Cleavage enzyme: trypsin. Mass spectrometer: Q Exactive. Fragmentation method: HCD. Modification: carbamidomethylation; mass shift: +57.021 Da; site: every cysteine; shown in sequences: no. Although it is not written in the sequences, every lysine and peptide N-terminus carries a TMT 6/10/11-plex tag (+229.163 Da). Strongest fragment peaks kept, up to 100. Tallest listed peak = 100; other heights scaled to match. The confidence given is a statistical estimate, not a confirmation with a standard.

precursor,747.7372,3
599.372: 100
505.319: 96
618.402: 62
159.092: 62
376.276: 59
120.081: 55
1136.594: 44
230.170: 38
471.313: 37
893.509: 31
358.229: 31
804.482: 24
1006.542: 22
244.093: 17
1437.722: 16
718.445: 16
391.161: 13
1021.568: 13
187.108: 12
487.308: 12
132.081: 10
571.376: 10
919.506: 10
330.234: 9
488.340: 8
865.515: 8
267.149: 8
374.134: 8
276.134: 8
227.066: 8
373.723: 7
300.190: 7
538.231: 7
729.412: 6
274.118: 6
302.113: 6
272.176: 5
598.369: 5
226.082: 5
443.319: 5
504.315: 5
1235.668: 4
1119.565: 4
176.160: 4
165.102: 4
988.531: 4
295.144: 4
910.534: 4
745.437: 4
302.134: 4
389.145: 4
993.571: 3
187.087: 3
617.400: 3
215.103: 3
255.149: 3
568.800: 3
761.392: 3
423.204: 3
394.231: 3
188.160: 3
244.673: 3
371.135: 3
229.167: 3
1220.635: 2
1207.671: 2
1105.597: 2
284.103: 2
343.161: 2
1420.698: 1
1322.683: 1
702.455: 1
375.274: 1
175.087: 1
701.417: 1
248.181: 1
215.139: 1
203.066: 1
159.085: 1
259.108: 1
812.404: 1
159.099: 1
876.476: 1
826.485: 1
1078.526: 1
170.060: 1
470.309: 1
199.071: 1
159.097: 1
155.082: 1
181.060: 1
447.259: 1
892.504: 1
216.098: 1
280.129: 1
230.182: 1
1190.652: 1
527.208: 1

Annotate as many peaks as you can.
mz,ion
376.28,y1 +K
505.32,y2 +E
618.40,y3 +L
804.48,y4 +W
919.51,y5 +D
1006.54,y6 +S
1220.64,y8 +DV
358.23,b1 +Q
471.31,b2 +L
599.37,b3 +Q
893.51,b5 +FF
1021.57,b6 +Q
1136.59,b7 +D
1235.67,b8 +V
1322.68,b9 +S
1437.72,b10 +D
487.31,y2-18
394.23,y4-17^2
988.53,y6-18
729.41,b4-17
876.48,b5-17
1119.57,b7-17
1420.70,b10-17
330.23,a1
443.32,a2
571.38,a3
865.52,a5
993.57,a6
1207.67,a8
187.11,VS internal
203.07,SD internal
215.10,DV internal
216.10,QD-28 internal
244.09,QD internal
267.15,FF-28 internal
274.12,DW-28 internal
276.13,QF internal
295.14,FF internal
302.11,DW internal
302.13,DVS internal
343.16,QDV internal
371.14,SDW-18 internal
389.15,SDW internal
391.16,FQD internal
423.20,QFF internal
538.23,FFQD internal
120.08,Imm-F
159.09,Imm-W
230.17,tag ion

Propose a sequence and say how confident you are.
QLQFFQDVSDWLEK (99%)

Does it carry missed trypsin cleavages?
It has none.

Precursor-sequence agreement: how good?
Error in ppm: +0.6 (calculated m/z 747.7367).

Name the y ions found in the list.
y1, y2, y3, y4, y5, y6 and y8.